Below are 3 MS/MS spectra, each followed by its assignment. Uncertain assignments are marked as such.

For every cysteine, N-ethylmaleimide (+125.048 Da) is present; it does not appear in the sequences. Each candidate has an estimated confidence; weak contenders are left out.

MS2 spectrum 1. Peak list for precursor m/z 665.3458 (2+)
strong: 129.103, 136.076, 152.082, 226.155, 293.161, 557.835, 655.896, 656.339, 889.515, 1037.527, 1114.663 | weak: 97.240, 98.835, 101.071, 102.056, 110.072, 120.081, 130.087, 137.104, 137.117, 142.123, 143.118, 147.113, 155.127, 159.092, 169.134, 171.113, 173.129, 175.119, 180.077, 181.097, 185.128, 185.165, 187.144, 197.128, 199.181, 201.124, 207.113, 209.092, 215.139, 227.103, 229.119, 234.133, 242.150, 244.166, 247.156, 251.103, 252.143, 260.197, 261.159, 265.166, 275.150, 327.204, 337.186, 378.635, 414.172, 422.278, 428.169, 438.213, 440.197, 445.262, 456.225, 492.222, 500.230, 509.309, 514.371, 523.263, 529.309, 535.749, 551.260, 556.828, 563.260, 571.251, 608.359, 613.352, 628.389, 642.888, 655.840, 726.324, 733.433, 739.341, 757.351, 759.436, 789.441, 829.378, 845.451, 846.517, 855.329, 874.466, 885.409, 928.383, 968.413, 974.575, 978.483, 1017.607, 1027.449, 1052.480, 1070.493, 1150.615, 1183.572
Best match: [+42.0106]-HLYDSVQNALK
Reliability: leaning, 70%
Also possible: something unlisted (doubtful, 30%)
Explained peaks:
  101.071 Q immonium
  110.072 H immonium
  129.103 y1-H2O
  130.087 y1-NH3
  136.076 Y immonium
  147.113 y1
  152.082 a1
  180.077 b1
  260.197 y2
  265.166 a2
  275.150 b2-H2O
  293.161 b2
  438.213 b3-H2O
  456.225 b3
  500.230 b8 2+
  535.749 b9 2+
  571.251 b4
  656.339 prec-H2O 2+
  739.341 b6-H2O
  757.351 b6
  759.436 y7
  874.466 y8
  885.409 b7
  1037.527 y9
  1052.480 b9-H2O
  1070.493 b9
  1150.615 y10
  1183.572 b10

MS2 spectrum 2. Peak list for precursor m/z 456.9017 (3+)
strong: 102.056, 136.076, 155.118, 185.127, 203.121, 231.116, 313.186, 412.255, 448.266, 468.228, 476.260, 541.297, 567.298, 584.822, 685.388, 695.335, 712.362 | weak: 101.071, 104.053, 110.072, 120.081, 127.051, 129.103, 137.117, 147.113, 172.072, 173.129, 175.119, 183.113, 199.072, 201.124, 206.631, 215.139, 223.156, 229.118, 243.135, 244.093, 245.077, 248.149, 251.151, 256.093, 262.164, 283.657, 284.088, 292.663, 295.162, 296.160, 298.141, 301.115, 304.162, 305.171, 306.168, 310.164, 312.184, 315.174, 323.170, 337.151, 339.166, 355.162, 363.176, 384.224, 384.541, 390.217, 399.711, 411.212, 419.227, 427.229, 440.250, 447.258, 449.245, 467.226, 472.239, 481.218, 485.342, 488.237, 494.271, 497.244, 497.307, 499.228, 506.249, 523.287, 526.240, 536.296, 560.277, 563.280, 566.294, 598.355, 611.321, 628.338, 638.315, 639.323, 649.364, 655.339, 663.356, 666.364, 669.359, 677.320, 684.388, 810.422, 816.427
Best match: EK[+8.0142]DLYGNEVQR[+10.0083]
Reliability: confident, 99%
Protein: Nuclear protein localization protein 4 homolog (Npl4, Q9VBP9)
Explained peaks:
  101.071 Q immonium
  102.056 a1
  136.076 Y immonium
  185.127 y1
  206.631 y3 2+
  248.149 b2-H2O
  296.160 y2-NH3
  301.115 int GNE
  313.186 y2
  363.176 b3-H2O
  412.255 y3
  476.260 b4-H2O
  494.271 b4
  523.287 y4-H2O
  541.297 y4
  611.321 y10-H2O 2+
  638.315 y5-NH3
  639.323 b5-H2O
  655.339 y5
  695.335 y6-NH3
  712.362 y6

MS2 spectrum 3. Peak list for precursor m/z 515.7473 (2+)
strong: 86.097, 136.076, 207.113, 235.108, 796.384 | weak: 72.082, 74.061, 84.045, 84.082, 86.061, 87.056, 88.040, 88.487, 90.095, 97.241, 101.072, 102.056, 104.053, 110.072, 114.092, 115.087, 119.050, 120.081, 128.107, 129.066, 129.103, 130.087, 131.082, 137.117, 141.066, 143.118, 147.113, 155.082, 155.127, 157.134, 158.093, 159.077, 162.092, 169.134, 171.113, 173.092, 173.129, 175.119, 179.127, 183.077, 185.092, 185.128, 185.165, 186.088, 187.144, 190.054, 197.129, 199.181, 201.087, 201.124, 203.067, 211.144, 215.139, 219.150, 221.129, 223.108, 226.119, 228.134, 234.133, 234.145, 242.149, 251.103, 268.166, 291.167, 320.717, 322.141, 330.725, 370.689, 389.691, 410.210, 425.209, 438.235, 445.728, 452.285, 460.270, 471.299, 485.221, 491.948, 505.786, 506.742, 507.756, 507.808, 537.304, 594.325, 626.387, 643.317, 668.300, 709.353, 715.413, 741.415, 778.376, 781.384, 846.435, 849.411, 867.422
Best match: YASN[+0.9840]GVFGSK
Reliability: confident, 99%
Protein: Nuclear protein localization protein 4 homolog (Npl4, Q9VBP9)
Explained peaks:
  72.082 V immonium
  84.082 K-NH3 immonium
  120.081 F immonium
  129.103 y1-H2O
  130.087 y1-NH3
  131.082 int AS-CO
  136.076 Y immonium
  141.066 int AS-H2O
  147.113 y1
  159.077 int AS
  203.067 int SN[+0.9840]
  207.113 a2
  234.145 y2
  235.108 b2
  291.167 y3
  322.141 b3
  389.691 y8-H2O 2+
  425.209 y9-H2O 2+
  438.235 y4
  506.742 prec-H2O 2+
  537.304 y5
  594.325 y6
  709.353 y7
  778.376 y8-H2O
  796.384 y8
  849.411 y9-H2O
  867.422 y9

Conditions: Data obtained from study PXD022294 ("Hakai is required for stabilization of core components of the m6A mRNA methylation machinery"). The specimen is from Drosophila melanogaster. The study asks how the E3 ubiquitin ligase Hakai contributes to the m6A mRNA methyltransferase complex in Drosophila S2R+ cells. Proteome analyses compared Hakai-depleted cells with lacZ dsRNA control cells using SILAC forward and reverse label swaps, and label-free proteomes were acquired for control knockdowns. Recorded for this sample: strain: S2R+; material: cells; silac mix: Hakai knockdown (heavy) vs lacZ control knockdown (light), forward. The protease used was trypsin. For these measurements the instrument was Q Exactive Plus and fragmentation was done by HCD.